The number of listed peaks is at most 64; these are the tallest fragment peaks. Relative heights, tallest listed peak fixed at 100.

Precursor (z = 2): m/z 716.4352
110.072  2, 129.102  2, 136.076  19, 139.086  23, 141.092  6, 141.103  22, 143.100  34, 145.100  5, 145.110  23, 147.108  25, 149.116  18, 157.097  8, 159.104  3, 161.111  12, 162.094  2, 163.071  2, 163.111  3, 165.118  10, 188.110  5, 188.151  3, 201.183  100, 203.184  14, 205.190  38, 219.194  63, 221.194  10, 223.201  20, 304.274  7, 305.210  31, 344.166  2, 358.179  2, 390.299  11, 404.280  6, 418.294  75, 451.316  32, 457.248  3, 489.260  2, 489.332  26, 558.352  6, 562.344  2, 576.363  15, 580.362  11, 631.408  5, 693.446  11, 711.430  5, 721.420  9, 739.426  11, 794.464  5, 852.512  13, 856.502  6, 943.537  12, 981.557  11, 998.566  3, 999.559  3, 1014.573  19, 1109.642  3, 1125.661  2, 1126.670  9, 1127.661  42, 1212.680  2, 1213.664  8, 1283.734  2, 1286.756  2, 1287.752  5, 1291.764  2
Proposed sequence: (itraq8)-LASYLEK(itraq8)
ID confidence: 0.99
Mods: an iTRAQ 8-plex tag on the N-terminus and an iTRAQ 8-plex tag on K7
Molecular formula: C52[13C]14H110N14[15N]2O18
Precursor mass error: -2.5 ppm
Share of listed intensity explained: 37%
Bond coverage: 6 of 6
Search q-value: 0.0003
Measured neutral mass: 1430.856 Da
Fragment assignments:
110.072  2 <unknown>, 129.102  2 <unknown>, 136.076  19 <immonium Y>, 139.086  23 <unknown>, 141.092  6 <unknown>, 141.103  22 <unknown>, 143.100  34 <unknown>, 145.100  5 <unknown>, 145.110  23 <unknown>, 147.108  25 <unknown>, 149.116  18 <unknown>, 157.097  8 <unknown>, 159.104  3 <unknown>, 161.111  12 <unknown>, 162.094  2 <unknown>, 163.071  2 <unknown>, 163.111  3 <unknown>, 165.118  10 <unknown>, 188.110  5 <unknown>, 188.151  3 <unknown>, 201.183  100 <unknown>, 203.184  14 <unknown>, 205.190  38 <unknown>, 219.194  63 <unknown>, 221.194  10 <unknown>, 223.201  20 <unknown>, 304.274  7 <unknown>, 305.210  31 <tag ion>, 344.166  2 <unknown>, 358.179  2 <unknown>, 390.299  11 <a1>, 404.280  6 <unknown>, 418.294  75 <b1>, 451.316  32 <y1>, 457.248  3 <unknown>, 489.260  2 <unknown>, 489.332  26 <b2>, 558.352  6 <b3-18>, 562.344  2 <y2-18>, 576.363  15 <b3>, 580.362  11 <y2>, 631.408  5 <unknown>, 693.446  11 <y3>, 711.430  5 <a4>, 721.420  9 <b4-18>, 739.426  11 <b4>, 794.464  5 <unknown>, 852.512  13 <b5>, 856.502  6 <y4>, 943.537  12 <y5>, 981.557  11 <b6>, 998.566  3 <unknown>, 999.559  3 <unknown>, 1014.573  19 <y6>, 1109.642  3 <unknown>, 1125.661  2 <unknown>, 1126.670  9 <unknown>, 1127.661  42 <unknown>, 1212.680  2 <unknown>, 1213.664  8 <unknown>, 1283.734  2 <unknown>, 1286.756  2 <unknown>, 1287.752  5 <unknown>, 1291.764  2 <unknown>

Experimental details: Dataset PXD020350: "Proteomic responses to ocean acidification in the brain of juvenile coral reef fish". The sample material stems from Acanthochromis polyacanthus. Sample details: material: whole brain; time: juvenile, 5 weeks old; extract: protein, tryptic peptides, SCX fractionated; mixed channels: control and elevated CO2 (short-term, long-term, inter-generational) for sensitive and tolerant parental phenotypes. The digesting enzyme was trypsin. The instrument in this experiment was Q Exactive HF.